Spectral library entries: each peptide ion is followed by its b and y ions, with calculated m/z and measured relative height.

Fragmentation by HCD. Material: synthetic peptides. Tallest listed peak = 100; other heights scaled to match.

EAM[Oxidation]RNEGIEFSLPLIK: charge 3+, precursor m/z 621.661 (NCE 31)
147.113 (rel. int. 11) [y1]
260.197 (rel. int. 13) [y2]
292.213 (rel. int. 1) [y5++]
373.281 (rel. int. 3) [y3]
374.158 (rel. int. 3) [b6++]
402.669 (rel. int. 11) [b7++]
409.263 (rel. int. 6) [y7++]
459.211 (rel. int. 11) [b8++]
470.334 (rel. int. 100) [y4]
504.223 (rel. int. 1) [b4]
523.732 (rel. int. 6) [b9++]
530.326 (rel. int. 1) [y9++]
583.418 (rel. int. 21) [y5]
618.266 (rel. int. 4) [b5]
670.450 (rel. int. 64) [y6]
747.309 (rel. int. 7) [b6]
758.430 (rel. int. 4) [y13++]
804.331 (rel. int. 63) [b7]
817.518 (rel. int. 82) [y7]
831.948 (rel. int. 5) [y14++]
867.466 (rel. int. 2) [y15++]
917.415 (rel. int. 35) [b8]
946.561 (rel. int. 69) [y8]
1046.457 (rel. int. 19) [b9]
1059.645 (rel. int. 4) [y9]
1116.666 (rel. int. 3) [y10]

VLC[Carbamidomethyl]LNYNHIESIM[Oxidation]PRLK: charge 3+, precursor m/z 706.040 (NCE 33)
147.113 (rel. int. 33) [y1]
213.160 (rel. int. 44) [b2]
260.197 (rel. int. 13) [y2]
373.190 (rel. int. 32) [b3]
513.351 (rel. int. 37) [y4]
660.386 (rel. int. 11) [y5]
758.901 (rel. int. 12) [y12++]
815.922 (rel. int. 44) [y13++]
860.502 (rel. int. 30) [y7]
872.464 (rel. int. 63) [y14++]
952.479 (rel. int. 100) [y15++]
989.545 (rel. int. 58) [y8]
1009.022 (rel. int. 16) [y16++]
1102.629 (rel. int. 17) [y9]
1353.731 (rel. int. 10) [y11]

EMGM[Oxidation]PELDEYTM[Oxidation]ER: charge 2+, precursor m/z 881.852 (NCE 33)
175.119 (rel. int. 25) [y1]
261.090 (rel. int. 5) [b2]
304.162 (rel. int. 6) [y2]
318.112 (rel. int. 42) [b3]
451.197 (rel. int. 5) [y3]
465.147 (rel. int. 13) [b4]
552.245 (rel. int. 15) [y4]
649.782 (rel. int. 35) [y10++]
715.308 (rel. int. 19) [y5]
844.351 (rel. int. 23) [y6]
959.378 (rel. int. 30) [y7]
1072.462 (rel. int. 32) [y8]
1201.504 (rel. int. 12) [y9]
1298.557 (rel. int. 100) [y10]

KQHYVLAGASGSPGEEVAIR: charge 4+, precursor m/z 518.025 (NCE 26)
175.119 (rel. int. 11) [y1]
180.124 (rel. int. 1) [y3++]
229.658 (rel. int. 4) [y4++]
279.145 (rel. int. 1) [b4++]
288.203 (rel. int. 11) [y2]
328.679 (rel. int. 7) [b5++]
359.240 (rel. int. 49) [y3]
385.221 (rel. int. 9) [b6++]
394.220 (rel. int. 3) [b3]
400.544 (rel. int. 2) [b12+++]
420.740 (rel. int. 8) [b7++]
435.738 (rel. int. 100) [y8++]
449.251 (rel. int. 7) [b8++]
451.902 (rel. int. 2) [b14+++]
458.309 (rel. int. 43) [y4]
479.254 (rel. int. 3) [y9++]
484.769 (rel. int. 18) [b9++]
494.916 (rel. int. 1) [b15+++]
528.285 (rel. int. 10) [b10++]
537.930 (rel. int. 2) [b16+++]
551.280 (rel. int. 1) [y11++]
556.796 (rel. int. 26) [b11++]
587.351 (rel. int. 46) [y5]
600.312 (rel. int. 60) [b12++]
648.838 (rel. int. 1) [b13++]
656.352 (rel. int. 8) [b5]
677.349 (rel. int. 18) [b14++]
716.394 (rel. int. 16) [y6]
741.870 (rel. int. 17) [b15++]
769.436 (rel. int. 6) [b6]
773.415 (rel. int. 35) [y7]
806.392 (rel. int. 17) [b16++]
840.473 (rel. int. 5) [b7]
855.926 (rel. int. 1) [b17++]
870.468 (rel. int. 21) [y8]
897.494 (rel. int. 3) [b8]
957.500 (rel. int. 1) [y9]
968.531 (rel. int. 4) [b9]
1055.563 (rel. int. 1) [b10]
1112.585 (rel. int. 2) [b11]
1199.617 (rel. int. 5) [b12]

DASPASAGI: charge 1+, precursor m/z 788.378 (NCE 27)
187.071 (rel. int. 2) [b2]
189.123 (rel. int. 4) [y2]
260.160 (rel. int. 1) [y3]
274.103 (rel. int. 7) [b3]
347.193 (rel. int. 8) [y4]
371.156 (rel. int. 8) [b4]
418.230 (rel. int. 1) [y5]
442.193 (rel. int. 19) [b5]
515.282 (rel. int. 100) [y6]
529.225 (rel. int. 15) [b6]
600.262 (rel. int. 21) [b7]
602.314 (rel. int. 13) [y7]
657.284 (rel. int. 11) [b8]

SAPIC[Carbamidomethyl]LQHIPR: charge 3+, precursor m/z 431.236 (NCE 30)
159.076 (rel. int. 45) [b2]
175.119 (rel. int. 47) [y1]
261.661 (rel. int. 16) [y4++]
272.172 (rel. int. 86) [y2]
385.256 (rel. int. 43) [y3]
454.226 (rel. int. 15) [b8++]
462.248 (rel. int. 100) [y7++]
518.790 (rel. int. 60) [y8++]
522.315 (rel. int. 63) [y4]
567.316 (rel. int. 71) [y9++]
650.373 (rel. int. 27) [y5]
763.457 (rel. int. 35) [y6]
923.488 (rel. int. 60) [y7]

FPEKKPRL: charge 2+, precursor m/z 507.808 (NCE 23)
245.128 (rel. int. 21) [b2]
374.171 (rel. int. 17) [b3]
385.256 (rel. int. 12) [y3]
385.748 (rel. int. 21) [y6++]
434.274 (rel. int. 100) [y7++]
442.261 (rel. int. 12) [b7++]
502.266 (rel. int. 10) [b4]
513.351 (rel. int. 23) [y4]
641.446 (rel. int. 22) [y5]
770.488 (rel. int. 33) [y6]

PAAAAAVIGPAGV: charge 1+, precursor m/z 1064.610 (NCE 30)
169.097 (rel. int. 7) [b2]
240.134 (rel. int. 16) [b3]
311.171 (rel. int. 24) [b4]
343.198 (rel. int. 13) [y4]
382.208 (rel. int. 34) [b5]
400.219 (rel. int. 17) [y5]
453.246 (rel. int. 100) [b6]
513.303 (rel. int. 11) [y6]
552.314 (rel. int. 78) [b7]
665.398 (rel. int. 19) [b8]
722.420 (rel. int. 9) [b9]

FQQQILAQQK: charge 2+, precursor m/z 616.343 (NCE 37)
147.113 (rel. int. 17) [y1]
275.171 (rel. int. 40) [y2]
276.134 (rel. int. 100) [b2]
294.179 (rel. int. 1) [y5++]
403.230 (rel. int. 26) [y3]
404.193 (rel. int. 22) [b3]
474.267 (rel. int. 100) [y4]
532.251 (rel. int. 11) [b4]
587.351 (rel. int. 82) [y5]
645.336 (rel. int. 4) [b5]
700.435 (rel. int. 39) [y6]
758.420 (rel. int. 1) [b6]
828.494 (rel. int. 16) [y7]
956.552 (rel. int. 20) [y8]
1085.574 (rel. int. 1) [b9]

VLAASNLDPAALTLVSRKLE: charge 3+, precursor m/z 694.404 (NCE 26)
148.060 (rel. int. 1) [y1]
213.160 (rel. int. 58) [b2]
261.145 (rel. int. 1) [y2]
284.197 (rel. int. 29) [b3]
355.234 (rel. int. 7) [b4]
389.239 (rel. int. 1) [y3]
442.266 (rel. int. 1) [b5]
473.290 (rel. int. 1) [y8++]
529.832 (rel. int. 1) [y9++]
545.341 (rel. int. 1) [y4]
556.309 (rel. int. 1) [b6]
565.351 (rel. int. 1) [y10++]
600.869 (rel. int. 1) [y11++]
632.373 (rel. int. 4) [y5]
649.396 (rel. int. 35) [y12++]
706.909 (rel. int. 27) [y13++]
731.441 (rel. int. 4) [y6]
763.451 (rel. int. 16) [y14++]
784.420 (rel. int. 1) [b8]
820.473 (rel. int. 22) [y15++]
844.525 (rel. int. 3) [y7]
846.986 (rel. int. 1) [b17++]
863.989 (rel. int. 55) [y16++]
899.507 (rel. int. 43) [y17++]
935.026 (rel. int. 100) [y18++]
945.573 (rel. int. 5) [y8]
952.510 (rel. int. 1) [b10]
991.568 (rel. int. 4) [y19++]
1023.547 (rel. int. 1) [b11]
1058.657 (rel. int. 3) [y9]
1129.694 (rel. int. 2) [y10]
1200.731 (rel. int. 1) [y11]
1237.679 (rel. int. 1) [b13]
1297.784 (rel. int. 13) [y12]
1412.811 (rel. int. 3) [y13]